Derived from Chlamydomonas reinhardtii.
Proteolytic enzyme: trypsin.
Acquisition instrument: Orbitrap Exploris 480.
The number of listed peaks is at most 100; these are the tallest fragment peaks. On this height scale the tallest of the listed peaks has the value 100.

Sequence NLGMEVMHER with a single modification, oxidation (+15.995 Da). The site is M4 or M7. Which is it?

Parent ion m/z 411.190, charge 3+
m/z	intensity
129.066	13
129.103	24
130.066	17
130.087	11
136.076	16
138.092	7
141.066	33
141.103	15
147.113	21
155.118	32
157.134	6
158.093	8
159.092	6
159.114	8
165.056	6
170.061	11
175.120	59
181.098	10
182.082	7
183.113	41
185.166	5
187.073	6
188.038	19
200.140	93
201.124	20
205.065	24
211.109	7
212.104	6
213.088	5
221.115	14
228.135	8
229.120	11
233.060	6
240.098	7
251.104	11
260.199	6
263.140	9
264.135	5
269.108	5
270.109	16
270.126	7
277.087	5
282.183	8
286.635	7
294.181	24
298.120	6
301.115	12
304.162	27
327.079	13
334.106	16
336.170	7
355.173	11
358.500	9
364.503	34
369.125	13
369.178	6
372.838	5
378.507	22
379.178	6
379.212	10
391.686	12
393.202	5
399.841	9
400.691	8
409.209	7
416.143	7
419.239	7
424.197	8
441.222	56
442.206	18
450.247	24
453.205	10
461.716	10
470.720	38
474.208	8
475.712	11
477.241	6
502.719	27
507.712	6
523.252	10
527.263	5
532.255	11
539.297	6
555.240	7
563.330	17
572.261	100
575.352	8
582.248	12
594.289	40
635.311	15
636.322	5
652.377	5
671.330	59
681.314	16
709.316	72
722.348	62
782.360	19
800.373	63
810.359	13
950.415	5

ion(s): y4 at 572.261, y5 at 671.330 and y6 at 800.373 | fits: M4 | does not fit: M7. The modification resides on M4; written in full, NLGM(ox)EVMHER.

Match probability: 0.99
What each peak is:
y1-NH3	158.093
y1	175.120
a2	200.140
b2-NH3	211.109
y3 2+	221.115
b2	228.135
y4 2+	286.635
y2	304.162
int(GM(ox)E)	334.106
y5 2+	336.170
y6-H2O 2+	391.686
y6 2+	400.691
y3-NH3	424.197
y3	441.222
y7-CH4SO 2+	442.206
y8-CH4SO 2+	470.720
y7 2+	474.208
y8 2+	502.719
y4-NH3	555.240
y4	572.261
y5	671.330
y6-H2O	782.360
y6	800.373